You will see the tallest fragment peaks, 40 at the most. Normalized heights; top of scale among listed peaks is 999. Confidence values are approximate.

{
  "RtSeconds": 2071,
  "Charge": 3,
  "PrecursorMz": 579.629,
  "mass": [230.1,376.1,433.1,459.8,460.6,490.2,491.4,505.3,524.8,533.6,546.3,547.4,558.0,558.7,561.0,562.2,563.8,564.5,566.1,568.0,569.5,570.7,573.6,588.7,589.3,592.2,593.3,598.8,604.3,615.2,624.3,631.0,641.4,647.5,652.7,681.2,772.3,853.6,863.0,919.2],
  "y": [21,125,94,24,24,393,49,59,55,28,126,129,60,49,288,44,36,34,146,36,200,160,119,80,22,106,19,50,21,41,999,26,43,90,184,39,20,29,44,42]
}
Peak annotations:
376.1,y1 +K(tmt)
433.1,y2 +G
490.2,y3 +G
546.3,b3 +(tmt)-GVC(cam)
772.3,b5 +PE
919.2,b6 +M(ox)
524.8,b7^2 +E
588.7,b8^2 +Q
624.3,b9^2 +A
652.7,b10^2 +G
681.2,b11^2 +G
573.6,p-H2O^3
491.4,y3+i
Leading candidate: (tmt)-GVC(cam)PEM(ox)EQAGGK(tmt), probability 99%
Mods: a TMT 6/10/11-plex tag on the N-terminus, carbamidomethylation on C3, oxidation on M6 and a TMT 6/10/11-plex tag on K12; Theoretical neutral mass: 1735.8639 Da; Intensity explained: 56%; Bonds covered: 8 of 11; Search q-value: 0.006

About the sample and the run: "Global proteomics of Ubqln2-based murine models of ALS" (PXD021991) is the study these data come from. Species in the dataset: Homo sapiens and Mus musculus. The sample: material: hippocampus; tmt channels: Ubqln2 knockout and wild type littermates mixed; method: TMT10-plex SPS-MS3, Orbitrap Fusion; fraction: 12. Digestion of the proteins employed trypsin. Fragmented by CID. Fragment masses are of low resolution, good to about 0.5 m/z.